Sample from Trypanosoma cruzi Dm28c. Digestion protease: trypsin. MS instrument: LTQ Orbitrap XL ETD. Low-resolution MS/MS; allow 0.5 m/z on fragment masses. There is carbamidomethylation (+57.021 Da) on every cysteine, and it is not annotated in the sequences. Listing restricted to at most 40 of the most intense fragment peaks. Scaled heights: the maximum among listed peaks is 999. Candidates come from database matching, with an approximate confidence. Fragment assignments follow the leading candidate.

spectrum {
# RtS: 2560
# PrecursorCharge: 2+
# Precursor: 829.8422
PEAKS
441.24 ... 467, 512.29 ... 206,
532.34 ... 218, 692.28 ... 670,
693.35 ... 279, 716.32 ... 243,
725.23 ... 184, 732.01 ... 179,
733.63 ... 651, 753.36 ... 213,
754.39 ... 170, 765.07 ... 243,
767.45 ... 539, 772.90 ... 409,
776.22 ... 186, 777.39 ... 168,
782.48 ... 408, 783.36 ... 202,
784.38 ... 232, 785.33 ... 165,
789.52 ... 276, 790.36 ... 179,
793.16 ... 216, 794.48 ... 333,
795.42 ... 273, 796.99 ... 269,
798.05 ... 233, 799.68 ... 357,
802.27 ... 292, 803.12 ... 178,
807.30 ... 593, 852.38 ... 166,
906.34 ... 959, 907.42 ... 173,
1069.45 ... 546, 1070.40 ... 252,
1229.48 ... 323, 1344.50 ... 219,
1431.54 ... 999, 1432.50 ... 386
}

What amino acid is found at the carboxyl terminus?
Arginine, i.e. R.

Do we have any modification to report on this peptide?
No modifications to list.

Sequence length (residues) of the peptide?
Residues: 13.

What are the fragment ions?
532.34  y4
692.28  y5
807.30  y6
906.34  y7
1069.45  y8
1229.48  y9
1344.50  y10
1431.54  y11
716.32  y11^2
772.90  y12^2
753.36  b6
852.38  b7
725.23  a6
693.35  y5 13C
907.42  y7 13C
1070.40  y8 13C
1432.50  y11 13C

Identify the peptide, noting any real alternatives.
#1 NISDCYVDCEVER | very strong

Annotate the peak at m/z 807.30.
m/z 807.30 = y6; the last 6 residues (DCEVER), charge 1+.

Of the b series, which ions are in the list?
b6 and b7.